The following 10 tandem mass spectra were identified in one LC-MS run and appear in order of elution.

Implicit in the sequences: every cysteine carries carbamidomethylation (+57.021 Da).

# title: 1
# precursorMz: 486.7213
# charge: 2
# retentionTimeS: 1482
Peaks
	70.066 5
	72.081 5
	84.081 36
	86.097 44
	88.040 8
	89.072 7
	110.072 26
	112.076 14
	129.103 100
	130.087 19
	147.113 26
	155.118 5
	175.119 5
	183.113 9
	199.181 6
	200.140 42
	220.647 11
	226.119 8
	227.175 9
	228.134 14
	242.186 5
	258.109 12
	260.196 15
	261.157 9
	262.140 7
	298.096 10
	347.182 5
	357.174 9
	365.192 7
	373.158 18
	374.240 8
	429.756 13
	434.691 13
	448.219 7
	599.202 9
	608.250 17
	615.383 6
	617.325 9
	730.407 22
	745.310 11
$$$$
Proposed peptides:
1) NLHCWDK 99%
Modified residues: only the fixed ones | Intensity explained: 65% | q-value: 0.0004
Peak labels:
mz,ion
84.08,Imm-K-NH3
86.10,Imm-L/I
88.04,Imm-D
110.07,Imm-H
129.10,y1-H2O+
130.09,y1-NH3+
147.11,y1+
200.14,a2+
228.13,b2+
262.14,y2+
347.18,b3-H2O+
365.19,b3+
373.16,y5++
448.22,y3+
599.20,int HCWD
608.25,y4+
745.31,y5+

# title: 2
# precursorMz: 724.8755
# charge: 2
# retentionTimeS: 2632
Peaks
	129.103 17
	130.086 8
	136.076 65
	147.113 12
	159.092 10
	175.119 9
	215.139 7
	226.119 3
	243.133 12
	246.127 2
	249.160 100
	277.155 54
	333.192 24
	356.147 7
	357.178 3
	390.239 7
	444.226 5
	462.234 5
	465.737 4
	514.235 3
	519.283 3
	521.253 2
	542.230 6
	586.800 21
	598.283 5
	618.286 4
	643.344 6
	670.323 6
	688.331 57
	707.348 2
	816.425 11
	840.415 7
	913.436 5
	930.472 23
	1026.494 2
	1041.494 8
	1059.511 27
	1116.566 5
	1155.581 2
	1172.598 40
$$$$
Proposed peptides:
1) YIIENKPEEWK 99%
Modified residues: none | Intensity explained: 92% | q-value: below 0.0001
Peak labels:
mz,ion
129.10,y1-H2O+
130.09,y1-NH3+
136.08,Imm-Y
147.11,y1+
159.09,Imm-W
215.14,int IE-CO
243.13,int IE
249.16,a2+
277.16,b2+
333.19,y2+
356.15,int PEE
357.18,int IEN
390.24,b3+
444.23,y3-H2O+
462.23,y3+
465.74,y7++
519.28,b4+
521.25,y8-H2O++
586.80,y9++
643.34,y10++
670.32,y5-H2O+
688.33,y5+
816.43,y6+
913.44,y7-NH3+
930.47,y7+
1041.49,y8-H2O+
1059.51,y8+
1116.57,b9+
1172.60,y9+

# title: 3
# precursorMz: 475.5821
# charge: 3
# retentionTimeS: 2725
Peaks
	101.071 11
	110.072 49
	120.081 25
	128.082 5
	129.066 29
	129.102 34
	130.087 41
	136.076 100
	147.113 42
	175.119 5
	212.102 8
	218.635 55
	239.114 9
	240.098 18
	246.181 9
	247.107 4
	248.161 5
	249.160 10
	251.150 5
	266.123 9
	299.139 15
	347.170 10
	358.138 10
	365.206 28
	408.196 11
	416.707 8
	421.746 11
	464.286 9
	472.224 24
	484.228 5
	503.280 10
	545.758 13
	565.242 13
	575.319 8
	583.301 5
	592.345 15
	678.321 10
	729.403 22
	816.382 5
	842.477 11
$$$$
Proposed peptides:
1) QQYYLHQFAVK 99%
Modified residues: none | Intensity explained: 76% | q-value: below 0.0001
Peak labels:
mz,ion
101.07,a1+
110.07,Imm-H
120.08,Imm-F
129.10,y1-H2O+
130.09,y1-NH3+
136.08,Imm-Y
147.11,y1+
239.11,b2-H2O+
240.10,b2-NH3+
246.18,y2+
251.15,int LH
266.12,int HQ
347.17,int QFA
365.21,y6++
408.20,b6-H2O++
421.75,y7++
464.29,y4+
472.22,b7-H2O++
484.23,int HQFA
503.28,y8++
545.76,b8-H2O++
565.24,b4-H2O+
575.32,y5-NH3+
592.35,y5+
678.32,b5-H2O+
729.40,y6+

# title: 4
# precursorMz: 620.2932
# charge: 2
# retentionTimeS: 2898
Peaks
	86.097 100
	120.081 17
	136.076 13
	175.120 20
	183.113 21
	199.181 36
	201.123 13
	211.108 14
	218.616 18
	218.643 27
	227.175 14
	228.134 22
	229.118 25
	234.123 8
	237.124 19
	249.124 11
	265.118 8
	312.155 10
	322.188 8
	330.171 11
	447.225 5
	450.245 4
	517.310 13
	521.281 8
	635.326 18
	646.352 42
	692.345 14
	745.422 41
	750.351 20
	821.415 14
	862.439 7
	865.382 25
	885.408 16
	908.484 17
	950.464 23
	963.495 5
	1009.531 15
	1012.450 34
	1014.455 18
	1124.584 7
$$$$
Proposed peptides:
1) LNFDDNAQFR 99%
Modified residues: none | Intensity explained: 38% | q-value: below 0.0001
Peak labels:
mz,ion
86.10,Imm-L/I
120.08,Imm-F
175.12,y1+
211.11,b2-NH3+
228.13,b2+
322.19,y2+
450.25,y3+
521.28,y4+
635.33,y5+
750.35,y6+
865.38,y7+
1012.45,y8+
Apparently also in the isolation window: LDTYVEQITR [z=2] - b2+ 229.12, y4+ 517.31, y5+ 646.35, y6+ 745.42, y7+ 908.48, y8+ 1009.53

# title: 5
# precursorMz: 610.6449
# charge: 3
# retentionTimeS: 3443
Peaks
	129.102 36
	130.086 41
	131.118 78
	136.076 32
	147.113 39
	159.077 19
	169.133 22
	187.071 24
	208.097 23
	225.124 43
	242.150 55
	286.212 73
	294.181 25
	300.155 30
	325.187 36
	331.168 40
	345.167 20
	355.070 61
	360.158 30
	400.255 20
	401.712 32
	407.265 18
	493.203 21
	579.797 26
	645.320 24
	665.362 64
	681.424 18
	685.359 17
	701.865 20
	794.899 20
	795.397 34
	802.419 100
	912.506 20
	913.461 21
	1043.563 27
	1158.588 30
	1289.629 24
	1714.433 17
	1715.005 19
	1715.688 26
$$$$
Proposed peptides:
1) LQGELMDLQHGSNFLK 99%
Modified residues: none | Intensity explained: 56% | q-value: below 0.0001
Peak labels:
mz,ion
129.10,y1-H2O+
130.09,y1-NH3+
147.11,y1+
159.08,int GE-CO
187.07,int GE
225.12,b2-NH3+
242.15,b2+
300.16,int GEL
360.16,int LMD
401.71,y7++
407.27,y3+
579.80,y10++
645.32,y11++
665.36,y6+
701.87,y12++
794.90,y14++
795.40,y14++ isotope
802.42,y7+
1043.56,y9+
1158.59,y10+
1289.63,y11+

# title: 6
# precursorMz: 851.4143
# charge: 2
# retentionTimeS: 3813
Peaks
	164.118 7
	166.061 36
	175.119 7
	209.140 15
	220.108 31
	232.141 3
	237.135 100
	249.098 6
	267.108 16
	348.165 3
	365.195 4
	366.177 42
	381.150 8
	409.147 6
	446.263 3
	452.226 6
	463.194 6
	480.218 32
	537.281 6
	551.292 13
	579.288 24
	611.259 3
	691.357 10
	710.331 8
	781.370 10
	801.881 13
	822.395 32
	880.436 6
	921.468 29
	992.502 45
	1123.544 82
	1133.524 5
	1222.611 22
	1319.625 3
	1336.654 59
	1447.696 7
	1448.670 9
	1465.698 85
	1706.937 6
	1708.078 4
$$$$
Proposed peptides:
1) VHENVMAVMMNTLGR 99%
Modified residues: none | Intensity explained: 86% | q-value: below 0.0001
Peak labels:
mz,ion
175.12,y1+
209.14,a2+
232.14,y2+
237.14,b2+
249.10,int HE-H2O
267.11,int HE
348.17,b3-H2O+
366.18,b3+
381.15,int HEN
452.23,y8-H2O++
463.19,b4-NH3+
480.22,b4+
551.29,a5+
579.29,b5+
691.36,y6+
710.33,b6+
781.37,b7+
801.88,y14++
822.40,y7+
880.44,b8+
921.47,y8+
992.50,y9+
1123.54,y10+
1222.61,y11+
1319.63,y12-NH3+
1336.65,y12+
1447.70,y13-H2O+
1448.67,y13-NH3+
1465.70,y13+

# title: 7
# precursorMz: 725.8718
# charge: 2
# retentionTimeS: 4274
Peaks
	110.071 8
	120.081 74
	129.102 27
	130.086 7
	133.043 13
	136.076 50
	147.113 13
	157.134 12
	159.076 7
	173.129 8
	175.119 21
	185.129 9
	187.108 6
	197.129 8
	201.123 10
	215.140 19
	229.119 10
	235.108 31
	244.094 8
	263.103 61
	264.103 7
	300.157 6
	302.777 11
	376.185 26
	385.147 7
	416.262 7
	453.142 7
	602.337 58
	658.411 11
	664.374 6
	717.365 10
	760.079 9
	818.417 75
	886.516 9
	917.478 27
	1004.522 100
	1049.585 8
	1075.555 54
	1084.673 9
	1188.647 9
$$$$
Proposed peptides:
1) FDLASVTDWQLR 99%
Modified residues: none | Intensity explained: 72% | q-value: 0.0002
Peak labels:
mz,ion
120.08,Imm-F
157.13,int LA-CO
159.08,int AS
173.13,int VT-CO
175.12,y1+
185.13,int LA
187.11,int SV
201.12,int VT
229.12,int DL
235.11,a2+
263.10,b2+
300.16,int DLA
376.19,b3+
416.26,y3+
602.34,y4+
717.37,y5+
818.42,y6+
917.48,y7+
1004.52,y8+
1075.56,y9+
1188.65,y10+

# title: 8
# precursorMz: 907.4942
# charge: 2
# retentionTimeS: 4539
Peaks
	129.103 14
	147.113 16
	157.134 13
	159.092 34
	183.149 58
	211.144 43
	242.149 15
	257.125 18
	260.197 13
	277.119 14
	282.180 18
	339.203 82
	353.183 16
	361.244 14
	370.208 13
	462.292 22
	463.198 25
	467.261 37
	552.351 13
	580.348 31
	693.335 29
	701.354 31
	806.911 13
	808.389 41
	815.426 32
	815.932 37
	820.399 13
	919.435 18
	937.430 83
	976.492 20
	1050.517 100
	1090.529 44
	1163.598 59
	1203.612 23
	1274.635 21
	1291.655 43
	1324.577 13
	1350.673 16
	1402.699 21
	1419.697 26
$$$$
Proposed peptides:
1) ALPLQQLIEDCATTLK 99%
Modified residues: only the fixed ones | Intensity explained: 75% | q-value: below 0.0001
Peak labels:
mz,ion
129.10,y1-H2O+
147.11,y1+
157.13,a2+
183.15,int LP-CO
211.14,int LP
242.15,int LQ
257.13,int QQ
260.20,y2+
282.18,b3+
339.20,int PLQ
361.24,y3+
370.21,int LQQ
462.29,y4+
467.26,int PLQQ
580.35,int PLQQL
701.35,y12-H2O++
806.91,y14-NH3++
808.39,y7+
815.43,y14++
815.93,y14++ isotope
937.43,y8+
1050.52,y9+
1163.60,y10+
1274.64,y11-NH3+
1291.66,y11+
1402.70,y12-NH3+

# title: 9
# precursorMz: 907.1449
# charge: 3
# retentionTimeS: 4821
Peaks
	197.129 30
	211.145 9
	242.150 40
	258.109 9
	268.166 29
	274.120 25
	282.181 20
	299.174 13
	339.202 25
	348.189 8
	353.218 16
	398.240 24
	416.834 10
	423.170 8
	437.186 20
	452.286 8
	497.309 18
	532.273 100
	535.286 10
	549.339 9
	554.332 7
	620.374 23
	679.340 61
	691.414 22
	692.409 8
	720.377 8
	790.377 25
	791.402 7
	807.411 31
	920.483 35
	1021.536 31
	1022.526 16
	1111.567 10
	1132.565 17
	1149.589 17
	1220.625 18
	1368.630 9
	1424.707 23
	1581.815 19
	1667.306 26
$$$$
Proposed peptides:
1) AAVVGVGIDNNTLAGFAQTLQFPSGGSK 99%
Modified residues: none | Intensity explained: 51% | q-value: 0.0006
Peak labels:
mz,ion
242.15,b3+
348.19,y4+
398.24,b5+
497.31,b6+
532.27,y6+
554.33,b7+
679.34,y7+
790.38,y8-NH3+
920.48,y9+
1021.54,y10+
1111.57,b12+
1132.57,y11-NH3+
1149.59,y11+
1220.63,y12+
1424.71,y14+

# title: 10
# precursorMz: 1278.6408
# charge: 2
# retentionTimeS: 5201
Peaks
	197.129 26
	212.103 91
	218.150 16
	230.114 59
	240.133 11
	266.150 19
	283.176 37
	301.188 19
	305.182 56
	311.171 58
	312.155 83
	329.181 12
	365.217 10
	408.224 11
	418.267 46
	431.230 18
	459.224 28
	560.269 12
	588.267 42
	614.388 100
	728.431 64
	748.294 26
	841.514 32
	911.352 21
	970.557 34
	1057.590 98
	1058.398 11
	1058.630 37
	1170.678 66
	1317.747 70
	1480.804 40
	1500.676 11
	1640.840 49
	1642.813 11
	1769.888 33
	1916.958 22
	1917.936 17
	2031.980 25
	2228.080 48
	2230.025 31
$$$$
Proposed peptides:
1) AASVPVDFECYFLSEINPVLSAK 99%
Modified residues: only the fixed ones | Intensity explained: 84% | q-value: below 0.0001
Peak labels:
mz,ion
197.13,int VP
212.10,b3-H2O+
218.15,y2+
230.11,b3+
301.19,a4+
305.18,y3+
311.17,b4-H2O+
312.16,int PVD
329.18,b4+
408.22,b5-H2O+
418.27,y4+
459.22,int PVDF
588.27,int PVDFE
614.39,y6+
728.43,y7+
748.29,int PVDFEC
841.51,y8+
970.56,y9+
1057.59,y10+
1170.68,y11+
1317.75,y12+
1480.80,y13+
1640.84,y14+
1769.89,y15+
1916.96,y16+
2031.98,y17+
2228.08,y19+

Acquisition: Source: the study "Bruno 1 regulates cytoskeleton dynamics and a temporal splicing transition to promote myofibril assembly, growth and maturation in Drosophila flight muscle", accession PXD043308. The sample was sourced from Drosophila melanogaster. Experimental condition: material: flight muscle. The digest was prepared with trypsin. Measured on Q Exactive HF (HCD).